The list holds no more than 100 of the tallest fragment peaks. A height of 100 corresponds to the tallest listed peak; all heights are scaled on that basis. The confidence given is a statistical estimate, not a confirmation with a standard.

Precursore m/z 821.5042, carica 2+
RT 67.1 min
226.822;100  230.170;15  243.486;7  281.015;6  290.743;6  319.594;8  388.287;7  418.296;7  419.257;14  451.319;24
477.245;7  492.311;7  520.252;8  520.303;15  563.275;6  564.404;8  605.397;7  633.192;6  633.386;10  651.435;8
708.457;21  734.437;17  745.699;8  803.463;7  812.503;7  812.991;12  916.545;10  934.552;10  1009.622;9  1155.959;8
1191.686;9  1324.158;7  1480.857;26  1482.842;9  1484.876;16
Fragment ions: 419.257 [b1], 451.319 [y1], 492.311 [a2], 520.303 [b2], 564.404 [y2], 605.397 [a3], 633.386 [b3], 651.435 [y3], 708.457 [y4], 734.437 [b4], 803.463 [b5-H2O], 812.503 [precursor-H2O++], 812.991 [precursor-NH3++], 916.545 [b6-H2O], 934.552 [b6], 1009.622 [y7], 1191.686 [b9]
Assignment: (+304.21)-NTITSIGSLK(+304.21) [99%]
Modifications: a TMTpro tag on the N-terminus and a TMTpro tag on K10 | Chemical formula: C60[13C]14H130N14[15N]4O22 | Calculated monoisotopic mass: 1640.9958 Da | Error: -1.2 ppm | Explained intensity: 43% | Cleavages seen: 8 of 9 | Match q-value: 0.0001 | Species: Bdellovibrio bacteriovorus | Observed mass: 1640.994 Da

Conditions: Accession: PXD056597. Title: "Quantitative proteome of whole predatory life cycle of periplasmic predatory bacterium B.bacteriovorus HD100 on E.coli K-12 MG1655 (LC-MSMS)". The origin of the sample is Bdellovibrio bacteriovorus HD100. The sample: strain: HD100 and K-12 MG1655; material: cell pellet; genotype: wild type; medium: Ca/HEPES buffer. Proteins were proteolysed with trypsin. The experiment used Orbitrap Fusion Lumos as its mass spectrometer.